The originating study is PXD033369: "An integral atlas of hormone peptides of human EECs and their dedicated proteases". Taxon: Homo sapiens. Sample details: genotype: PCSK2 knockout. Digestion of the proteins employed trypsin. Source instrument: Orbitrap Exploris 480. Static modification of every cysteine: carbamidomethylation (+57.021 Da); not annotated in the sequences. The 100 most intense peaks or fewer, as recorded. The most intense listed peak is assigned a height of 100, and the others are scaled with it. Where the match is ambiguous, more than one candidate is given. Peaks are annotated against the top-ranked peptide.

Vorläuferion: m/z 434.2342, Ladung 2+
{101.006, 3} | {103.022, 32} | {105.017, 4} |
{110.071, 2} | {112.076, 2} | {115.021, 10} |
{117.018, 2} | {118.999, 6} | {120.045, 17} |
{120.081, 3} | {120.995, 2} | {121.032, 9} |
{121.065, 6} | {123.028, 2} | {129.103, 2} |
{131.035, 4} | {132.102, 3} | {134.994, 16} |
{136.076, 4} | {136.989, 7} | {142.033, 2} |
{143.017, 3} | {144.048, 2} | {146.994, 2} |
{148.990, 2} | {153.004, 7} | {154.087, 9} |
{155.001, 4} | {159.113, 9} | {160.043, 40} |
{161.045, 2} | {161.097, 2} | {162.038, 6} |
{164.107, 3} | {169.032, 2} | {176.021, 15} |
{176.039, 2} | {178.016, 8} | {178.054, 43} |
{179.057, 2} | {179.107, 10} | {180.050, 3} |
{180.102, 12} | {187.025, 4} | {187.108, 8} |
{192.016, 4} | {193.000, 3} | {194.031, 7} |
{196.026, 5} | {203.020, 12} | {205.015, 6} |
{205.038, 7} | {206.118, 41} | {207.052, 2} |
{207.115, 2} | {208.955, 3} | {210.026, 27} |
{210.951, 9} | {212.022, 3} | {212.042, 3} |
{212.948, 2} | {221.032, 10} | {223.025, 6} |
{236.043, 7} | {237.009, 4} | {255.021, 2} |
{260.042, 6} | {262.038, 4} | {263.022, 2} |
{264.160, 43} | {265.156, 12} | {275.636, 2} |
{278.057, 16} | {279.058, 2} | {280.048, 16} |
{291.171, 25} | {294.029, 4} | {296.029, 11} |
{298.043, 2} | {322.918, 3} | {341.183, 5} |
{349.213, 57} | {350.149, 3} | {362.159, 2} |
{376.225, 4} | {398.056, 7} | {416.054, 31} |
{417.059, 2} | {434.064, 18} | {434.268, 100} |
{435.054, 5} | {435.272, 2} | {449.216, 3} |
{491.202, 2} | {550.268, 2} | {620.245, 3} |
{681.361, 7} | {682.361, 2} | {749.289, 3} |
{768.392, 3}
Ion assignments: none made
Best candidate: no reliable match